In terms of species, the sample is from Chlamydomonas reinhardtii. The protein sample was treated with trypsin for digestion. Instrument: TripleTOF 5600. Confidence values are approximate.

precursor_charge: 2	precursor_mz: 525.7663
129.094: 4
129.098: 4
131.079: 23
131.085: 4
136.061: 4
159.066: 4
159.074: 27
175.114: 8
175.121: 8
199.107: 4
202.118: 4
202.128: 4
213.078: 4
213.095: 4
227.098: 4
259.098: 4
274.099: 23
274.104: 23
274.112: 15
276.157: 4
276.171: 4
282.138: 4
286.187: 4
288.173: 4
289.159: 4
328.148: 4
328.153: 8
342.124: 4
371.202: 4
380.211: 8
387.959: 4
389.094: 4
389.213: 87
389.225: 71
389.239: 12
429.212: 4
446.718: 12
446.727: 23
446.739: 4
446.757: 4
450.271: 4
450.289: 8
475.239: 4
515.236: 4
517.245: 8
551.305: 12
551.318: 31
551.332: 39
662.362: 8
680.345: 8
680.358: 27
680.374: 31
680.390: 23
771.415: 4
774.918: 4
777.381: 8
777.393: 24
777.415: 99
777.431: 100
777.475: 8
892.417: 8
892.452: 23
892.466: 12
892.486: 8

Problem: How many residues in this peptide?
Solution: 9 residues.

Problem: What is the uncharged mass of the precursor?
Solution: 1049.518 Da; that is (m/z − 1.00728) times 2.

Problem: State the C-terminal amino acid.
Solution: Arginine, R.

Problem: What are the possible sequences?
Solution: SADPETFKR
Confidence: secure

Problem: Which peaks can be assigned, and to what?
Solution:
ion	m/z
y6	777.43
y6²⁺	389.21
y4	551.33
y5	680.37
b2	159.07
a2	131.08
b3	274.10
y7²⁺	446.73
y7	892.45
p-NH3²⁺	517.25
y1	175.12
internal PET	328.15
y6-H2O²⁺	380.21
y3	450.29
y5-H2O	662.36
y4²⁺	276.17
y2-NH3	286.19

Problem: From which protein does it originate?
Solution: Chlorophyll a-b binding protein of LHCII type I, chloroplastic (cabII-1, P14273), residues 73 to 81; the same sequence is also encoded elsewhere (other genes: 12).